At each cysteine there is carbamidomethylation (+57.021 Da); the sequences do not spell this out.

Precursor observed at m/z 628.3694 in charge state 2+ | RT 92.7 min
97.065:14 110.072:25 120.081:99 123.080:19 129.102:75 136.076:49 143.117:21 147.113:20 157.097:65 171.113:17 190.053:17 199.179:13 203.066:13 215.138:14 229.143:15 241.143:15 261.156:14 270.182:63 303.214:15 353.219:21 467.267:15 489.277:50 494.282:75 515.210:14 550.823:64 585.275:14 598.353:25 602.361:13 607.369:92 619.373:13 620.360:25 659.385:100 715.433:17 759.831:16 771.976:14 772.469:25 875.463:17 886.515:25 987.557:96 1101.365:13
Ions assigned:
mz,ion
147.11,y1
303.21,y2
489.28,y4
602.36,y5
659.39,y6
772.47,y7
886.52,y8
987.56,y9
494.28,y9²⁺
550.82,y10²⁺
129.10,y1-H2O
619.37,precursor-H2O²⁺
Peptide candidates:
1. [Acetyl]-LLTNLGLGERK - 0.90
Monoisotopic mass: 1254.7296 Da; Intensity explained: 43%; Backbone bonds with an ion: 9 of 10; Protein match: Zinc transporter ZIP10 (SLC39A10, Q9ULF5); Residues whose order the peaks leave open: G8-E9

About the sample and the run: The sample was obtained from Homo sapiens. Sample conditions: strain: U2OS; extract: His10-SUMO-2 conjugate purification (denaturing). The proteins had been digested by trypsin. Fragmentation = HCD.